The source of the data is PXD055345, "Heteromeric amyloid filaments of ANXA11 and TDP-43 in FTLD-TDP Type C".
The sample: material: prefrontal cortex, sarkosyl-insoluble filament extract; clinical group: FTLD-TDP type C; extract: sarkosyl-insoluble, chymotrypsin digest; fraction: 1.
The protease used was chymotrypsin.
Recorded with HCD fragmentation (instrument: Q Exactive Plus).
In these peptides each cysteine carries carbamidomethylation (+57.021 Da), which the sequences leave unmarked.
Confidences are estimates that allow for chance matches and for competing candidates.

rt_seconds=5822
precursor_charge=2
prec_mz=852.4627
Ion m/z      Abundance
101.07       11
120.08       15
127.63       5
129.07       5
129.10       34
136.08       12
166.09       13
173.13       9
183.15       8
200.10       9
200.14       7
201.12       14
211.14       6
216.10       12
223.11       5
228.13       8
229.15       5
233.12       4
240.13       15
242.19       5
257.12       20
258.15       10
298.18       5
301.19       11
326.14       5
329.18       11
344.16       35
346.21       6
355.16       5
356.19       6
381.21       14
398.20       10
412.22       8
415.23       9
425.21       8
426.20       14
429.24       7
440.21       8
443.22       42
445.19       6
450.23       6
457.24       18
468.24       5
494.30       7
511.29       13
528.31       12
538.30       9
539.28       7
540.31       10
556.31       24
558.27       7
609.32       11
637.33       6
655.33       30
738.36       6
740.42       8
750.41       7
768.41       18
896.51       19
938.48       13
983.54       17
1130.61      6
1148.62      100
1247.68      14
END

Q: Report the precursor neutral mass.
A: 1702.911 Da = 2 × (m/z − 1.00728).

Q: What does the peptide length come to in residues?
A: It contains 16 residues.

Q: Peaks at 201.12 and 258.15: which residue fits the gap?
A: A residue mass of 57.02, that of glycine (G), matches the observed gap of 57.03.

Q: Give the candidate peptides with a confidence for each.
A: {"ISGAQVPISLEDLKSF": "99%"}

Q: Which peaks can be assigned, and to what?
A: 1148.62 -> y10, 344.16 -> int SGAQ, 655.33 -> int PISLED, 556.31 -> b6, 257.12 -> int GAQ, 457.24 -> b5, 120.08 -> immonium F, 240.13 -> b3-H2O, 1247.68 -> y11, 201.12 -> b2, 381.21 -> y3, 938.48 -> y8, 166.09 -> y1, 216.10 -> int SGA, 528.31 -> a6, 301.19 -> a4, 329.18 -> b4, 101.07 -> immonium Q, 609.32 -> y5, 258.15 -> b3, 173.13 -> a2, 538.30 -> b6-H2O, 440.21 -> b5-NH3, 429.24 -> a5, 539.28 -> b6-NH3, 1130.61 -> y10-H2O, 356.19 -> int GAQV, 445.19 -> int SLED, 738.36 -> y6, 298.18 -> int PIS

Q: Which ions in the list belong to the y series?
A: y1, y3, y5, y6, y8, y10 and y11.

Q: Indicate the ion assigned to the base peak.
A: At m/z 1148.62 the ion is y10, which denotes the last 10 residues (PISLEDLKSF), charge 1+.

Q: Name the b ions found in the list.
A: b2, b3, b4, b5 and b6.